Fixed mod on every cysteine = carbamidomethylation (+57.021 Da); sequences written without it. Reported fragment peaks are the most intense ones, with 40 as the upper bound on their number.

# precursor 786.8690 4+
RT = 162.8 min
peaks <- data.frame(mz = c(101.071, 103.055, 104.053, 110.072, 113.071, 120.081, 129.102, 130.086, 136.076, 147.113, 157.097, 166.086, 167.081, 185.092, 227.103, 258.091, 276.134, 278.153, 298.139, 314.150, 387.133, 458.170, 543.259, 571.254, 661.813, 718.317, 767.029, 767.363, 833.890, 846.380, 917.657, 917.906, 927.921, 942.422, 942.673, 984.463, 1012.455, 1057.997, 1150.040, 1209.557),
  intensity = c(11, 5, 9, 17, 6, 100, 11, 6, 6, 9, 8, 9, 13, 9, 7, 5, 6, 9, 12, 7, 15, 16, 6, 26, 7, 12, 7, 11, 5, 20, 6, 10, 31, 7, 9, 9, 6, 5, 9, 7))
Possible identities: {"CPEALFQPSFLGMESAGIHESTYNSIMK": 0.99}
Modified residues: only the fixed ones
Backbone bonds with an ion: 13 of 27
Precursor neutral mass: 3143.447 Da
Order not shown by the fragments: C1-P2, P8-S9, G12-M13, E14-I18, H19-I26
Annotation: 101.071 (imm(Q)), 104.053 (imm(M)), 110.072 (imm(H)), 120.081 (imm(F)), 129.102 (y1-H2O+), 130.086 (y1-NH3+), 136.076 (imm(Y)), 147.113 (y1+), 157.097 (PS-CO internal), 167.081 (PS-H2O internal), 185.092 (PS internal), 227.103 (PE internal), 258.091 (b2+), 276.134 (FQ internal), 278.153 (y2+), 298.139 (PEA internal), 387.133 (b3+), 458.170 (b4+), 543.259 (a5+), 571.254 (b5+), 718.317 (b6+), 767.029 (y21+++), 767.363 (y21+++ 13C), 833.890 (y15++), 846.380 (b7+), 927.921 (y17++), 984.463 (y18++), 1012.455 (b9-H2O+), 1057.997 (y19++), 1150.040 (y21++), 1209.557 (y10+)

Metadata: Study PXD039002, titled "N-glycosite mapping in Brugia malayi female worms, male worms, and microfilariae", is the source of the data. Sample source (organism): Brugia malayi. Cleaved with trypsin. Acquisition instrument: Q Exactive.